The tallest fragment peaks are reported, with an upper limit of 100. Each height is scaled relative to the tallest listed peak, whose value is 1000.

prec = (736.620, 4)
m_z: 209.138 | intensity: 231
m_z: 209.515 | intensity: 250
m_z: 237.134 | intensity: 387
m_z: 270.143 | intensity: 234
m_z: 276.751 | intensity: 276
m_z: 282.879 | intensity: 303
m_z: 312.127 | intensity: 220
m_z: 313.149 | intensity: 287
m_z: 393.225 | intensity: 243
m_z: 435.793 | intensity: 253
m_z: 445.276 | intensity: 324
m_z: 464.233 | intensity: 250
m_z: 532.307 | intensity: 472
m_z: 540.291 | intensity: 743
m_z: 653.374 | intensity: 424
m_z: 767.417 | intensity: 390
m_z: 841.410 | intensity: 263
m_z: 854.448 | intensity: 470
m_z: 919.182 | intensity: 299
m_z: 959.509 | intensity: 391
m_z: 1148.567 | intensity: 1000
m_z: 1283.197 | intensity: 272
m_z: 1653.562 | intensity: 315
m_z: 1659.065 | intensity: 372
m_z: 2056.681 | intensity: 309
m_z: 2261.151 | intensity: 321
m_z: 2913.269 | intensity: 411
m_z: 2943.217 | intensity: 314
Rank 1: HVVGFLGGSPSQVSEGKEPADFWSALGGK (90%)
Molecular formula: C133H199N35O41
Theoretical neutral mass: 2942.4563 Da
Bonds covered: 9 of 28
Source protein: Scinderin like b (scinlb, A0A671XT38)
Taxon: Sparus aurata
Measured neutral mass: 2942.451 Da
Identified fragments: 1148.567: y11+, 540.291: b5+, 532.307: y6+, 854.448: b9+, 653.374: b6+, 767.417: b8+, 237.134: b2+, 445.276: y5+, 313.149: int(PSQ), 393.225: b4+, 209.138: a2+

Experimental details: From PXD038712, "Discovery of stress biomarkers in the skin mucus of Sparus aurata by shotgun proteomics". Derived from Sparus aurata. Sample details: material: skin mucus; treatment: hypoxia. Enzyme: trypsin. Tandem mass spectra were obtained on Q Exactive.